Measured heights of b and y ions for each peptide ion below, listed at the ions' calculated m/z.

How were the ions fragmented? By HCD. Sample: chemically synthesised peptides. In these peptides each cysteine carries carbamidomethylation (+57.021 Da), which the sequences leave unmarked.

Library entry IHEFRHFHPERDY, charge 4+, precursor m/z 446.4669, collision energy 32
182.081	0.11 y1
251.150	0.14 b2
340.156	0.66 y5++
342.185	0.01 b5++
368.854	0.02 b8+++
380.193	0.05 b3
401.205	0.03 b9+++
408.685	0.06 y6++
410.714	0.06 b6++
453.209	0.08 y3
468.558	0.08 y10+++
484.248	0.04 b7++
511.573	0.16 y11+++
550.749	0.02 y8++
552.778	0.03 b8++
557.259	1.00 y12+++
582.252	0.21 y4
628.800	0.01 y9++
679.305	0.62 y5
683.362	0.02 b5
702.334	0.13 y10++
766.855	0.13 y11++
816.363	0.04 y6
820.421	0.03 b6
967.490	0.04 b7

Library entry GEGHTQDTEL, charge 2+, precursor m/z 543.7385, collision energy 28
132.102	0.73 y1
187.071	0.10 b2
244.093	0.02 b3
261.145	0.13 y2
362.192	0.04 y3
363.146	0.06 b7++
381.152	0.10 b4
413.670	0.26 b8++
478.191	0.23 b9++
482.199	0.13 b5
610.258	0.23 b6
725.285	0.46 b7
826.333	0.67 b8
900.406	0.04 y8
955.375	1.00 b9

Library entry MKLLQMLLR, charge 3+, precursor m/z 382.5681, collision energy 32
175.119	0.84 y1
201.147	0.04 y3++
260.143	0.18 b2
288.203	0.84 y2
373.227	0.22 b3
401.287	1.00 y3
486.311	0.06 b4
507.828	0.04 y8++
532.328	0.82 y4
660.386	0.12 y5
773.470	0.22 y6
886.554	0.10 y7